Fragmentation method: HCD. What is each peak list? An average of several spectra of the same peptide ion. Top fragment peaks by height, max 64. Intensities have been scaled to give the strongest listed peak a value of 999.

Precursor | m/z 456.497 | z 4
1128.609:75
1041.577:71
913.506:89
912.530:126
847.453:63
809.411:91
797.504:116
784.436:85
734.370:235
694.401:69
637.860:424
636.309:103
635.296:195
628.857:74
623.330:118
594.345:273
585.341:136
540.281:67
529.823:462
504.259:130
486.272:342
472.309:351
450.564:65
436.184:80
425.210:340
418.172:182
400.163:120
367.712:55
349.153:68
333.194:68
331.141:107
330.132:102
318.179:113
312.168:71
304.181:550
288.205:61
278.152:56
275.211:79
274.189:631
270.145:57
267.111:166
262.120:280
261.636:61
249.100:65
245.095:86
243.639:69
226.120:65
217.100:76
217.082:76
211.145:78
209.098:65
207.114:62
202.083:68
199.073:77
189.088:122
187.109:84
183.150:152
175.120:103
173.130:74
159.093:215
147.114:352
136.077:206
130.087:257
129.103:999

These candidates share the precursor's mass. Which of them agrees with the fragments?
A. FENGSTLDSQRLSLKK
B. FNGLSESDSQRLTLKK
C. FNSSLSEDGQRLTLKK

The answer is C. Matches among the b and y ions: 3 for A, 3 for B and 11 for C.

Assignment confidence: 99%
Fragment annotation: y1 at 147.11 | y2 at 275.21 | y8^2 at 472.31 | y9^2 at 529.82 | y10^2 at 594.35 | y11^2 at 637.86 | y12^2 at 694.40 | b2 at 262.12 | b3 at 349.15 | b4 at 436.18 | b6 at 636.31 | y1-18 at 129.10 | y1-17 at 130.09 | y10-18^2 at 585.34 | y11-18^2 at 628.86 | b2-17 at 245.10 | b3-18 at 331.14 | b4-18 at 418.17